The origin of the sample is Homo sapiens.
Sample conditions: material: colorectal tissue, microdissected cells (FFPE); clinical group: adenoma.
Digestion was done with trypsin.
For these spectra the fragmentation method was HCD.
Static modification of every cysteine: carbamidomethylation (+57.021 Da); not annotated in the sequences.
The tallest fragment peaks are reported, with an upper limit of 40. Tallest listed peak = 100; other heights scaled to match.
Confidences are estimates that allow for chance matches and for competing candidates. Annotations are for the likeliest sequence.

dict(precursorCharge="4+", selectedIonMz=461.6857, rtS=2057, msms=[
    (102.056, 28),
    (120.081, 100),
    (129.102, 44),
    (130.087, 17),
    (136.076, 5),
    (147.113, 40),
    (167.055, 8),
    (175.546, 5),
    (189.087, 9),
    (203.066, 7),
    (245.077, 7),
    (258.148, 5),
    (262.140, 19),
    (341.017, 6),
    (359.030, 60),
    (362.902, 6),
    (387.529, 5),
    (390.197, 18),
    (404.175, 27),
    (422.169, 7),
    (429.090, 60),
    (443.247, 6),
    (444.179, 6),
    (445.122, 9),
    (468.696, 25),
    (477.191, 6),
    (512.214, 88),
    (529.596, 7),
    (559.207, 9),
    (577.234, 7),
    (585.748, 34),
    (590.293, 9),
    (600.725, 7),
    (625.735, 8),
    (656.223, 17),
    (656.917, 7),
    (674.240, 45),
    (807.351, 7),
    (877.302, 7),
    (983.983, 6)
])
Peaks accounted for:
y1 +K 147.11
y2 +D 262.14
y3 +C 422.17
y6 +NRD 807.35
y6++ 404.18
y7++ +E 468.70
y8++ +S 512.21
y9++ +F 585.75
b5 559.21
b6 +D 674.24
y1-H2O 129.10
y1-NH3 130.09
y9-NH3++ 577.23
b6-H2O 656.22
a2 203.07
imm(E) 102.06
imm(F) 120.08
Ranked matches:
  DDRN(deam)GDFSENRDCDK - 99%
Modifications: deamidation on N4 | Formula: C70H106N24O33S | Explained intensity: 66% | Backbone bonds with an ion: 8 of 14 | From protein: Vasculin-like protein 1 (GPBP1L1, Q9HC44) | Position in protein: 331-345 | Residues whose order the peaks leave open: D1-G5, N10-D12